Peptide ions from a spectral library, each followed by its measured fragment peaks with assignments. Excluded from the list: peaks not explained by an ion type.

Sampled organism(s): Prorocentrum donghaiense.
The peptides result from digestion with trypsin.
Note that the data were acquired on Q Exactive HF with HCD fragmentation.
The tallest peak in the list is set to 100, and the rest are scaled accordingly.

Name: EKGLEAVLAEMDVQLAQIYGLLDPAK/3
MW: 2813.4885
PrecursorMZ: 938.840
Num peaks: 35
101.071 13 immonium Q
104.053 8 immonium M
129.102 18 y1-H2O
136.076 10 immonium Y
147.113 17 y1
169.097 13 internal PA
171.113 9 internal GL
185.128 11 internal LA
200.102 14 internal AQ
201.087 15 internal EA
214.155 10 internal QL-CO
218.150 9 y2
228.134 13 internal VQ
240.134 11 b2-H2O
242.149 11 internal QL
247.074 8 internal MD
313.187 18 internal QLA
315.202 100 y3
357.213 12 y7++
430.229 33 y4
543.314 20 y5
628.332 8 b6
709.389 10 b7-H2O
713.419 37 y7
727.396 19 b7
840.484 12 b8
876.481 57 y8
911.516 12 b9
989.564 21 y9
1040.563 10 b10
1100.598 9 y10-NH3
1117.625 19 y10
1188.660 29 y11
1286.622 11 b12
1301.743 12 y12
Probability correct: 0.99

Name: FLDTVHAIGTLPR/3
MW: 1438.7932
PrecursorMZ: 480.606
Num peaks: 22
110.071 24 immonium H
120.081 100 immonium F
175.119 6 y1
181.109 1 internal HA-CO
189.087 1 internal DT-CO
199.071 1 internal DT-H2O
209.103 7 internal HA
217.081 2 internal DT
233.164 26 a2
237.135 1 internal VH
255.145 6 y2-NH3
261.158 3 b2
272.170 3 y2
330.164 1 internal LDT
432.755 1 y8++
453.207 5 internal DTVH
486.307 1 y4
543.322 14 y5
590.332 1 y11++
656.407 13 y6
727.444 18 y7
864.504 11 y8
Probability correct: 0.99

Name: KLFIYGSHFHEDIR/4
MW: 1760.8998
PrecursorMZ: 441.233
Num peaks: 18
110.071 29 immonium H
120.081 54 immonium F
136.075 100 immonium Y
175.119 27 y1
233.164 13 internal LF-CO
261.159 5 internal LF
282.118 5 internal GSH
285.133 4 internal HF
288.202 67 y2
371.243 3 b3-H2O
372.223 3 b3-NH3
382.137 3 internal HED
389.251 5 b3
474.347 3 a4
502.331 7 b4
532.273 3 y4
669.333 12 y5
816.405 13 y6
Probability correct: 0.95

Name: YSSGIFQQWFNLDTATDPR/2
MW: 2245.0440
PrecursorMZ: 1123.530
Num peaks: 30
101.071 1 immonium Q
120.081 6 immonium F
136.076 9 immonium Y
158.093 1 y1-NH3
159.091 1 immonium W
175.119 9 y1
232.092 1 internal SSG
251.103 2 b2
254.161 2 y2-H2O
255.144 4 y2-NH3
257.123 1 internal QQ
258.145 3 internal SGI
272.171 100 y2
276.134 5 internal FQ
320.124 1 b3-H2O
345.176 3 internal SSGI
377.146 3 b4-H2O
395.155 3 b4
404.192 2 internal FQQ
480.245 6 a5
490.232 1 b5-H2O
508.240 2 b5
559.288 1 y5
660.330 5 y6
775.356 4 y7
888.438 2 y8
1002.483 4 y9
1149.550 6 y10
1335.629 5 y11
1463.696 2 y12
Probability correct: 0.99

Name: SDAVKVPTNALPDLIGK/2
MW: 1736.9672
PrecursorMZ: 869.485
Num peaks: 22
129.102 82 y1-H2O
147.112 11 y1
203.066 14 b2
204.134 27 y2
213.086 13 internal PD
228.170 16 internal VK
274.103 100 b3
317.217 16 y3
326.170 19 internal LPD
345.176 26 a4
373.171 53 b4
384.186 13 internal PTNA
430.301 9 y4
497.272 18 internal PTNAL
501.264 11 b5
572.341 10 a6
582.324 19 b6-H2O
600.334 63 b6
642.381 61 y6
1096.588 10 b11
1138.644 82 y11
1237.713 17 y12
Probability correct: 0.90